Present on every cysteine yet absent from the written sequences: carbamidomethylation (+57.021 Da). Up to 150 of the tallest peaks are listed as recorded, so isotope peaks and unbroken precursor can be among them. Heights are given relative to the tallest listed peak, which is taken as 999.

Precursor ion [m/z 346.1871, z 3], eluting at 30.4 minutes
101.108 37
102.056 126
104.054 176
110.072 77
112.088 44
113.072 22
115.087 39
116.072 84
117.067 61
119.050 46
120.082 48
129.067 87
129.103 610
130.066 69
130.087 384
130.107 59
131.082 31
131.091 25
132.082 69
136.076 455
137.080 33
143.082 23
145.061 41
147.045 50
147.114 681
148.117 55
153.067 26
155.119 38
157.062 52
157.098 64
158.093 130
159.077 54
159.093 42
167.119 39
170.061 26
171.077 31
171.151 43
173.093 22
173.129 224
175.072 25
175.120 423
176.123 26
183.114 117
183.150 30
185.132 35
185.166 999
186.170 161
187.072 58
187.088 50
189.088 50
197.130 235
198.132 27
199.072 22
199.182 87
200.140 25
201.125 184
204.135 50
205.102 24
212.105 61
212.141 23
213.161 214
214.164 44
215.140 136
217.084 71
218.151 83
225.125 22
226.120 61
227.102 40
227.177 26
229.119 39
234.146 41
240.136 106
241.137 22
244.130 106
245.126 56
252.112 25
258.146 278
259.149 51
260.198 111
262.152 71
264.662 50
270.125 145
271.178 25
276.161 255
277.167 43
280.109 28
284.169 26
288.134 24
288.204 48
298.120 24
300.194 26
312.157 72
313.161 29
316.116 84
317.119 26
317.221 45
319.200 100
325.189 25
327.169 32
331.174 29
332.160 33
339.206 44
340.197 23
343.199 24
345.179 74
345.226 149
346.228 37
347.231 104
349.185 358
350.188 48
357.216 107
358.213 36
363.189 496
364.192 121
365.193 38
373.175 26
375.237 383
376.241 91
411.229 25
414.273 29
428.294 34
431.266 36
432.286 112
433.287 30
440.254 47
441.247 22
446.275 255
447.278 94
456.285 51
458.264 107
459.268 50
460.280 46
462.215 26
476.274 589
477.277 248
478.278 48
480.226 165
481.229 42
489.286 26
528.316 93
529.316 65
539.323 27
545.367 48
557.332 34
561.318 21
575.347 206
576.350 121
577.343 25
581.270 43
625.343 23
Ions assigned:
101.108,a1
104.054,immonium M
112.088,immonium R-17
158.093,y1-17
175.120,y1
176.123,y1 isotope
226.120,b2-18
227.102,b2-17
244.130,b2
245.126,y2-17
262.152,y2
331.174,y3-18
332.160,y3-17
339.206,b3-18
349.185,y3
350.188,y3 isotope
357.216,b3
456.285,b4
462.215,y4-18
480.226,y4
481.229,y4 isotope
539.323,b5-18
557.332,b5
581.270,y5
Suggested sequence: KDLVTMSSR
Posterior probability: 0.99
PTMs: none; Elemental formula: C42H77N13O15S; Theoretical neutral mass: 1035.5383 Da; Error: +1.1 ppm; Explained intensity: 15%; Organism: Candida albicans; Neutral mass: 1035.539 Da; Stretches of unproven order: K1-D2

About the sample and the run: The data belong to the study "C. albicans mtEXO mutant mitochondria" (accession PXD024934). The sample material stems from Candida albicans. The sample: material: isolated mitochondria; extract: FASP trypsin digest. The digestion used trypsin. Acquisition details: instrument LTQ Orbitrap Elite, fragmentation HCD.